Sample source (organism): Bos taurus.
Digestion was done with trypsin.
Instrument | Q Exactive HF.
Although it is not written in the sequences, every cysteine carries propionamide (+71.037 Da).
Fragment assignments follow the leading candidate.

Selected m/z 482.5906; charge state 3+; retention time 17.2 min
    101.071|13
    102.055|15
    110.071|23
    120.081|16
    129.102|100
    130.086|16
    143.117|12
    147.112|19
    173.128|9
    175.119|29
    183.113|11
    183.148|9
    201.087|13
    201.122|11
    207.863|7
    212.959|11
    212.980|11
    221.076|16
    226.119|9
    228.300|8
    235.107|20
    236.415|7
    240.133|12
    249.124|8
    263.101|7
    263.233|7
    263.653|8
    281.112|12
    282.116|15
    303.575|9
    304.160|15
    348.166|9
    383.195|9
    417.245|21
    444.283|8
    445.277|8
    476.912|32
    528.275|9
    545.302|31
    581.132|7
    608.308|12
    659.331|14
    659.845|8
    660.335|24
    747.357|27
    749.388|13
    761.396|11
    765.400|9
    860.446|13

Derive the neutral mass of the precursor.
The neutral mass is 1444.750 Da, from (m/z − 1.00728) × 3.

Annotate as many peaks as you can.
y1 at 175.119; y2 at 304.160; y3 at 417.245; y4 at 545.302; y5 at 660.335; y6 at 747.357; y7 at 860.446; y11(2+) at 659.331; y4-17 at 528.275; b2-17 at 183.113; prec-17(3+) at 476.912; Q immonium at 101.071; E immonium at 102.055

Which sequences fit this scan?
KAEKELSDQIQ[Deamidated]R
Match confidence: 99%

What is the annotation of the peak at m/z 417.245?
The peak at m/z 417.245 comes from y3, that is, the last 3 residues (IQR), charge 1+.